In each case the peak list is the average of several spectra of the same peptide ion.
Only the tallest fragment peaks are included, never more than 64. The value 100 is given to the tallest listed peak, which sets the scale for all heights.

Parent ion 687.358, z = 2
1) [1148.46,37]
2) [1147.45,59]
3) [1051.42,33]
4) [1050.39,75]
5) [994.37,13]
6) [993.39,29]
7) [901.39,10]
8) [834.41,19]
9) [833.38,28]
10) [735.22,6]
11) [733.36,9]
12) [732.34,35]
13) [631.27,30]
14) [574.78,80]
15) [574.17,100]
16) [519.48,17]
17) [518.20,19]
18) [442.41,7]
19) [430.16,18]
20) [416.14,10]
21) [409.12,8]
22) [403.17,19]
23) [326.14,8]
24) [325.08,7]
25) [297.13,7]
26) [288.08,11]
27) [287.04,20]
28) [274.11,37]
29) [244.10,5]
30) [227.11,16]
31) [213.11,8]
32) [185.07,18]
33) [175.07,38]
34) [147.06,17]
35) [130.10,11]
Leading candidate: LLPGC[+57.0215]TTIDEVR (secure, 99%)
Calculated mass: 1372.7021 Da
Cleavages seen: 10 of 11
Labelled peaks:
175.07: y1
227.11: b2
274.11: y2
403.17: y3
518.20: y4
574.17: y10++
631.27: y5
732.34: y6
733.36: y6 iso1
833.38: y7
834.41: y7 iso1
993.39: y8
994.37: y8 iso1
1050.39: y9
1051.42: y9 iso1
1147.45: y10
1148.46: y10 iso1

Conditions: The biological material was derived from Zea mays. Fragmented using HCD. MS2 resolution: low (0.5 m/z tolerance).